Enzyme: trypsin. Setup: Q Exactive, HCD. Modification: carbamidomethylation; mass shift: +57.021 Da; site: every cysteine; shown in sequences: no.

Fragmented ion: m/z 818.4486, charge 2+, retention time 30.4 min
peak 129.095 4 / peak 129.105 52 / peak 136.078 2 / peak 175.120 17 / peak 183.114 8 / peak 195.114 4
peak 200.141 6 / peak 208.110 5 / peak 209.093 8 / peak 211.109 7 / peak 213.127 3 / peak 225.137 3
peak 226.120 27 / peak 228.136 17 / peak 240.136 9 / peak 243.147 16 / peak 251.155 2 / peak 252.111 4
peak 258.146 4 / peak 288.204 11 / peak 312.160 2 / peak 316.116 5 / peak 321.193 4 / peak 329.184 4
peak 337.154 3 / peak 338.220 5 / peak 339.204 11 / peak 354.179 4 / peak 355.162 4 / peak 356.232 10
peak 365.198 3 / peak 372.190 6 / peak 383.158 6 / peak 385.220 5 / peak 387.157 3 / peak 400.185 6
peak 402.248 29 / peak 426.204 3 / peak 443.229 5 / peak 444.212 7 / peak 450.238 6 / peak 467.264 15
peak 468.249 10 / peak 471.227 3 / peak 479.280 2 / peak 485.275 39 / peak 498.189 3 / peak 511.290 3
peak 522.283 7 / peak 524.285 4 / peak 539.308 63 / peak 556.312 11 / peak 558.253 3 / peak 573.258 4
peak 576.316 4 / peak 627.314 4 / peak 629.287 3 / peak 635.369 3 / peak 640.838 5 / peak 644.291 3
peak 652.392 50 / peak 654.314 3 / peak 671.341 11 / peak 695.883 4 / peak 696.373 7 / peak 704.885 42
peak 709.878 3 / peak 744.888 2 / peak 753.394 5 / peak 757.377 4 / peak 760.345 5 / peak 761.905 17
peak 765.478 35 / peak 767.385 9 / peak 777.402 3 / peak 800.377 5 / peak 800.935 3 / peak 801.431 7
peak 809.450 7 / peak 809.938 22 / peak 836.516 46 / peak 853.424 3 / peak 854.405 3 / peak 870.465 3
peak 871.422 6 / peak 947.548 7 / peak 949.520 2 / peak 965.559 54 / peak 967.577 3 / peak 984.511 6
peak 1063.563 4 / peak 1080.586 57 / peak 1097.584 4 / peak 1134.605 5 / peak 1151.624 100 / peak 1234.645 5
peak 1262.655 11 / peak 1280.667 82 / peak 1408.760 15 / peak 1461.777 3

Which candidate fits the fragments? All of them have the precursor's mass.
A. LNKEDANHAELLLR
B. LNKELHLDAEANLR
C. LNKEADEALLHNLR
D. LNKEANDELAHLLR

C fits best.

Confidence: 0.99
Marked peaks: 175.120 [y1] | 200.141 [a2] | 211.109 [b2-NH3] | 228.136 [b2] | 240.136 [int. KE-H2O] | 243.147 [int. NK] | 252.111 [int. HN] | 258.146 [int. KE] | 288.204 [y2] | 316.116 [int. EAD] | 329.184 [int. KEA] | 338.220 [b3-H2O] | 339.204 [b3-NH3] | 354.179 [int. NKE-H2O] | 356.232 [b3] | 365.198 [int. LHN] | 372.190 [int. NKE] | 385.220 [y3-NH3] | 402.248 [y3] | 443.229 [int. NKEA] | 444.212 [int. KEAD] | 467.264 [b4-H2O] | 468.249 [b4-NH3] | 485.275 [b4] | 522.283 [y4-NH3] | 539.308 [y4] | 556.312 [b5] | 576.316 [y10++] | 635.369 [y5-NH3] | 640.838 [y11++] | 652.392 [y5] | 654.314 [b6-NH3] | 671.341 [b6] | 695.883 [y12-H2O++] | 696.373 [y12-NH3++] | 704.885 [y12++] | 753.394 [y13-NH3++] | 761.905 [y13++] | 765.478 [y6] | 800.377 [b7] | 809.450 [p-H2O++] | 809.938 [p-NH3++] | 836.516 [y7] | 871.422 [b8] | 947.548 [y8-H2O] | 965.559 [y8] | 984.511 [b9] | 1063.563 [y9-NH3] | 1080.586 [y9] | 1097.584 [b10] | 1134.605 [y10-NH3] | 1151.624 [y10] | 1234.645 [b11] | 1262.655 [y11-H2O] | 1280.667 [y11] | 1408.760 [y12] | 1461.777 [b13]